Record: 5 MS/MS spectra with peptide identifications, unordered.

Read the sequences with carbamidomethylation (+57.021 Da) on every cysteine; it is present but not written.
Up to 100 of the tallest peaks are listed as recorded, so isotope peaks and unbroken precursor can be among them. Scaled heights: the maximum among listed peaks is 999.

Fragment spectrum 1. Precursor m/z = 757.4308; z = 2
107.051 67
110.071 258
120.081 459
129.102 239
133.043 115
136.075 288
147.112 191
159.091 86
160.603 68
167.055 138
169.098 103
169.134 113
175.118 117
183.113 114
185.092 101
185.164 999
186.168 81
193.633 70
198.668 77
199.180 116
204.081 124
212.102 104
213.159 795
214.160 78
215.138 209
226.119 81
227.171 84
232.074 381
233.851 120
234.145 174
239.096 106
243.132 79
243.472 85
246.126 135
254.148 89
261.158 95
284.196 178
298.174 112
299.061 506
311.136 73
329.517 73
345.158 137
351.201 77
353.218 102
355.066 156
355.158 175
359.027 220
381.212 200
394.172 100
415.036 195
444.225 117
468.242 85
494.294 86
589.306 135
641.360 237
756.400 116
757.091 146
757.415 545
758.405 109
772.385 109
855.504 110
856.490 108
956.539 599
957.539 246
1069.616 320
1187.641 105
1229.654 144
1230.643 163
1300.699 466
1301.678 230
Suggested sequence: LVACITTLFLFSK with an M+1 precursor
How sure: high
Elemental formula: C72H117N15O18S
Calculated monoisotopic mass: 1511.8422 Da
Explained intensity: 53%
Cleavages seen: 10 of 12
Peaks accounted for:
120.08  F immonium
129.10  y1-H2O
133.04  C(cam) immonium
147.11  y1
185.16  a2
186.17  a2+i
204.08  internal AC-CO
213.16  b2
214.16  b2+i
215.14  internal IT
232.07  internal AC
234.15  y2
261.16  internal LF
284.20  b3
345.16  internal ACI
381.21  y3
444.23  b4
494.29  y4
641.36  y5
855.50  y7
956.54  y8
957.54  y8+i
1069.62  y9
1229.65  y10
1230.64  y10+i
1300.70  y11

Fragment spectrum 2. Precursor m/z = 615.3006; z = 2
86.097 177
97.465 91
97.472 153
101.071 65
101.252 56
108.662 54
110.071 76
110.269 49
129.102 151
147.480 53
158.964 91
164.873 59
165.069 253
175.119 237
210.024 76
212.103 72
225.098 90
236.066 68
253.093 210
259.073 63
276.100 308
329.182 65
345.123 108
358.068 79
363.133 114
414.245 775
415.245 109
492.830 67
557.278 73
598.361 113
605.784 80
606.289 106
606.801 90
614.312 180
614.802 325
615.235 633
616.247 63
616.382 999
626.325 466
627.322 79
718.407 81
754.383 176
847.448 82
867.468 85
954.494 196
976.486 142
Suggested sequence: M[Oxidation]QSLQPDPAAR
How sure: high
Elemental formula: C50H84N16O18S
Calculated monoisotopic mass: 1228.5870 Da
Explained intensity: 43%
Cleavages seen: 6 of 10
Peaks accounted for:
86.10  L/I immonium
101.07  Q immonium
175.12  y1
212.10  b2-CH4SO
259.07  b2-NH3
276.10  b2
329.18  internal QSL
345.12  b3-H2O
363.13  b3
414.25  y4
415.25  y4+i
606.29  precursor-H2O^2
606.80  precursor-H2O^2+i
626.33  y6
627.32  y6+i
754.38  y7
867.47  y8
954.49  y9

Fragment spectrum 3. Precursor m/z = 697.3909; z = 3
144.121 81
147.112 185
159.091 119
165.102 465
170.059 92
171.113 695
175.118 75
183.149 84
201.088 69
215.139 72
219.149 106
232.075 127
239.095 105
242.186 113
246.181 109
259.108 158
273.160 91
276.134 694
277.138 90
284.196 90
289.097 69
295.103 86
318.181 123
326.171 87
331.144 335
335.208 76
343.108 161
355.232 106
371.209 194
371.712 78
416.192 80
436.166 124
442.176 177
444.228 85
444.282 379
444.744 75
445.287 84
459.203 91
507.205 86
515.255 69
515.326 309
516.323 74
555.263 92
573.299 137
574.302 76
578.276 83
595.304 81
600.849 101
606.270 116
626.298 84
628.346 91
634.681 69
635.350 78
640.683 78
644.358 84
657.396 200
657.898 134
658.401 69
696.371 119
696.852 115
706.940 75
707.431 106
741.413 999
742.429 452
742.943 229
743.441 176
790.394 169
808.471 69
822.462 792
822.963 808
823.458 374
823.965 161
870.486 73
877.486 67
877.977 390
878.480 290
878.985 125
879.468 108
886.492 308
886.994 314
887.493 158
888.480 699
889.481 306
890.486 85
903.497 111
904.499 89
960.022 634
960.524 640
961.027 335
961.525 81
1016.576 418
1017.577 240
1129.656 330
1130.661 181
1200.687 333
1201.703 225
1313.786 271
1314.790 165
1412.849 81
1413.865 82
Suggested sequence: AVFQCAVLALKFPEAPTVK with an M+1 precursor
How sure: high
Elemental formula: C98H157N23O25S
Calculated monoisotopic mass: 2088.1442 Da
Explained intensity: 77%
Cleavages seen: 15 of 18
Peaks accounted for:
147.11  y1
171.11  b2
201.09  internal EA
232.08  internal CA
242.19  internal LK
246.18  y2
276.13  internal FQ
277.14  internal FQ+i
284.20  internal AVL
289.10  internal QC
318.18  b3
331.14  internal CAV
355.23  internal AVLA
371.21  y7^2
371.71  y7^2+i
436.17  internal FQC
444.23  internal CAVL
444.28  y4
444.74  y8^2
445.29  y4+i
459.20  internal QCAV
507.21  internal FQCA
578.28  a5
595.30  internal PEAPTV
600.85  y11^2
606.27  b5
644.36  y6
657.40  y12^2
657.90  y12^2+i
658.40  y12^2+2i
741.41  y7
742.43  y7+i
743.44  y7+2i
822.46  y15^2
822.96  y15^2+i
823.46  y15^2+2i
823.97  y15^2+3i
877.49  y16-H2O^2
877.98  y16-NH3^2
878.48  y16-NH3^2+i
878.99  y16-NH3^2+2i
886.49  y16^2
886.99  y16^2+i
887.49  y16^2+2i
888.48  y8
889.48  y8+i
890.49  y8+2i
960.02  y17^2
960.52  y17^2+i
961.03  y17^2+2i
961.53  y17^2+3i
1016.58  y9
1017.58  y9+i
1129.66  y10
1130.66  y10+i
1200.69  y11
1201.70  y11+i
1313.79  y12
1314.79  y12+i
1412.85  y13
1413.87  y13+i

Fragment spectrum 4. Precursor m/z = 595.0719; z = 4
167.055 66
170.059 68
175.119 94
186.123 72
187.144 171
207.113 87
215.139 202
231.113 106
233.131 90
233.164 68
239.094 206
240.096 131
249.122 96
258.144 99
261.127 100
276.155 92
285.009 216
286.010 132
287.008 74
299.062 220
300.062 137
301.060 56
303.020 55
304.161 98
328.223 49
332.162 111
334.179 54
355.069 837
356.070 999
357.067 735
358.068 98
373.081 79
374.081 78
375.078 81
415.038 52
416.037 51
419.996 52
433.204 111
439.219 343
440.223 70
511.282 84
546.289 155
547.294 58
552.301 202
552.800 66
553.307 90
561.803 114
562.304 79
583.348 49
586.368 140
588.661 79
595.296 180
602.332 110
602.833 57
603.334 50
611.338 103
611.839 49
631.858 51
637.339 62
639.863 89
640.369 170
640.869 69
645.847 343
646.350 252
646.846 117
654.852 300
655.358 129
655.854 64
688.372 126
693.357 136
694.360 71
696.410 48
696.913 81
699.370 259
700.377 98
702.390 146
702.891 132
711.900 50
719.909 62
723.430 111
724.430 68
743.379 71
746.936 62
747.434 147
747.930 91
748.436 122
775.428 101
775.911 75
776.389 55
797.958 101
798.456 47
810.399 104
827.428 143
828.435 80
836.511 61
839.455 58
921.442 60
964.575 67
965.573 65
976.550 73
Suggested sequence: M[Oxidation]LALKDPVHTVSLQQFIYEK with an M+1 precursor
How sure: high
Elemental formula: C109H174N26O31S
Calculated monoisotopic mass: 2375.2559 Da
Explained intensity: 34%
Cleavages seen: 12 of 19
Peaks accounted for:
233.13  a2
258.14  y2-H2O
261.13  b2
276.16  y2
332.16  b3
439.22  y3
440.22  y3+i
511.28  b9^2
552.30  y4
553.31  y4+i
561.80  b10^2
562.30  b10^2+i
602.33  b11-H2O^2
602.83  b11-H2O^2+i
603.33  b11-H2O^2+2i
611.34  b11^2
611.84  b11^2+i
645.85  b12-H2O^2
646.35  b12-H2O^2+i
646.85  b12-H2O^2+2i
654.85  b12^2
655.36  b12^2+i
655.85  b12^2+2i
688.37  b6
699.37  y5
700.38  y5+i
702.39  b13-H2O^2
702.89  b13-H2O^2+i
775.43  b14^2
810.40  y6-NH3
827.43  y6
828.44  y6+i
839.46  b15^2

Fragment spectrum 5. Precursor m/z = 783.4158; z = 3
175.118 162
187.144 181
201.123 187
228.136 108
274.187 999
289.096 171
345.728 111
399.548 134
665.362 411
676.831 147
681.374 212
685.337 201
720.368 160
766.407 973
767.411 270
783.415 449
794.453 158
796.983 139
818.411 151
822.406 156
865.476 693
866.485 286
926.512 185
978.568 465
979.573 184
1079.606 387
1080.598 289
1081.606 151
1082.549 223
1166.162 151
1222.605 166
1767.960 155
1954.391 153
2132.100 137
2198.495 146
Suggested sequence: LPLHGYLCQWTLVTYLDVR with an M+1 precursor
How sure: high
Elemental formula: C110H167N27O28S
Calculated monoisotopic mass: 2346.2195 Da
Explained intensity: 71%
Cleavages seen: 10 of 18
Peaks accounted for:
175.12  y1
201.12  internal VT
274.19  y2
289.10  internal CQ
665.36  y5
676.83  b11-NH3^2
681.37  b6
685.34  b11^2
766.41  y6
767.41  y6+i
794.45  b7
865.48  y7
866.49  y7+i
978.57  y8
979.57  y8+i
1079.61  y9
1080.60  y9+i
1081.61  y9+2i
1082.55  b9

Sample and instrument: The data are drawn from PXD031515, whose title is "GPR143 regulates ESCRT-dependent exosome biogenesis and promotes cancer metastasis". Sample source (organism): Homo sapiens. Data were collected on Q Exactive.